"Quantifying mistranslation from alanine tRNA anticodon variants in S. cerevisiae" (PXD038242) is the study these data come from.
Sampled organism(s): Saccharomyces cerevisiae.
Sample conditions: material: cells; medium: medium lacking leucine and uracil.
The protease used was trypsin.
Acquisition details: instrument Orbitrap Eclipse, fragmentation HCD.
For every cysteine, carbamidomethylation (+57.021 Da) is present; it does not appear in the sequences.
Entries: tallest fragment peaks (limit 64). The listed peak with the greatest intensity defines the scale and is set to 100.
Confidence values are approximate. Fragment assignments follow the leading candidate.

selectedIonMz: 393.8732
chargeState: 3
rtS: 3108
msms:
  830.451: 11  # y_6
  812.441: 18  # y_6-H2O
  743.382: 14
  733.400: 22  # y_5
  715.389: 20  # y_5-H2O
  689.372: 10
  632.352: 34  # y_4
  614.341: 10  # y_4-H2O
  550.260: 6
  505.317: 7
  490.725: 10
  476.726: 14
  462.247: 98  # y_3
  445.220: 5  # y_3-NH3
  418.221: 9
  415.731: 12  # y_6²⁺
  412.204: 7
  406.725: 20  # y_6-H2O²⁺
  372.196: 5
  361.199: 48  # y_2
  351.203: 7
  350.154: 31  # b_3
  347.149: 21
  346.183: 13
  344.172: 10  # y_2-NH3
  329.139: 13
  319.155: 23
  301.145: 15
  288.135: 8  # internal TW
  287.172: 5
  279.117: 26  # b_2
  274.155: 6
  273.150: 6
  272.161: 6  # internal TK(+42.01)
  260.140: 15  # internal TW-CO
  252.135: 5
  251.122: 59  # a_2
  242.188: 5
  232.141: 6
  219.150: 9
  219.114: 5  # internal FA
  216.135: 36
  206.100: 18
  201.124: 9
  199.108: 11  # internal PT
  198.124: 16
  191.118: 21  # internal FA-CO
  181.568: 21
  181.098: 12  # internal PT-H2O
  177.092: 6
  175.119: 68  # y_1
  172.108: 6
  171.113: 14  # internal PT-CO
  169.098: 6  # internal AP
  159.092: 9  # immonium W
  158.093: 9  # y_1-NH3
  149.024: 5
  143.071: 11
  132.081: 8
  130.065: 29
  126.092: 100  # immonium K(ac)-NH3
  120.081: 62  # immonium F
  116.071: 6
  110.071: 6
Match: MFAPTK(+42.01)TWR (confidence 99%)
Chemical formula: C55H82N14O13S | Monoisotopic mass: 1178.5907 Da | Error: +6.0 ppm | Explained intensity: 66% | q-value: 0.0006 | Neutral mass: 1178.598 Da | Order not shown by the fragments: M1-F2